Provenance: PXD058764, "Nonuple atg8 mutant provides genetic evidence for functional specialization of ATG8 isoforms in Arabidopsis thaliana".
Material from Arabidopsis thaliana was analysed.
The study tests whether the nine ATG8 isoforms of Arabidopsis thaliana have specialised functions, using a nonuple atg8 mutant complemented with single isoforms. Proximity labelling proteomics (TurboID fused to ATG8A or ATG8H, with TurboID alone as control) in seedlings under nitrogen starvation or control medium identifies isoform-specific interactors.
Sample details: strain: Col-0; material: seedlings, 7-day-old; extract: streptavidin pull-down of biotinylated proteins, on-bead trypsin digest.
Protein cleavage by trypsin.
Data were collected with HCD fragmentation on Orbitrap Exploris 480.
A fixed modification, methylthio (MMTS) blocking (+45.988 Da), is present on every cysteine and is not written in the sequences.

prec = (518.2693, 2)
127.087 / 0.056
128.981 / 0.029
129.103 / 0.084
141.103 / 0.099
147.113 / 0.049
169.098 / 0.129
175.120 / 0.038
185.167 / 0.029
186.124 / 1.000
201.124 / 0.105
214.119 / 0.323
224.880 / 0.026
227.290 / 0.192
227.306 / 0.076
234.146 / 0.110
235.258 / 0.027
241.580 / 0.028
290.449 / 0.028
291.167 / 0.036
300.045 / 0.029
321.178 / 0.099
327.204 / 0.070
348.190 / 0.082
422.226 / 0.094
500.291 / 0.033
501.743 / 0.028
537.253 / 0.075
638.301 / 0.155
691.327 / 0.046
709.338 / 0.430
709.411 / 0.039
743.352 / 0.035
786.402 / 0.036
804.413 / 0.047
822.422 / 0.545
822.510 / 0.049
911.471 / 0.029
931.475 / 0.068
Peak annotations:
186.124,a2
822.422,y8
709.338,y7
214.119,b2
638.301,y6
234.146,y2
321.178,y3
422.226,y4
129.103,y1-H2O
537.253,y5
327.204,b3
147.113,y1
804.413,y8-H2O
691.327,y7-H2O
Top candidate: NVIATDTSSK
Confidence: firm
Formula: C42H74N12O18 | Theoretical neutral mass: 1034.5244 Da | Error: -0.3 ppm | Intensity explained: 70% | Backbone bonds with an ion: 8 of 9 | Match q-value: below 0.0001 | Protein: (thale cress) hypothetical protein (At2g41380, A0A178VRY6) | Organism: Arabidopsis thaliana | Observed mass: 1034.524 Da | Order taken from the database: N1-V2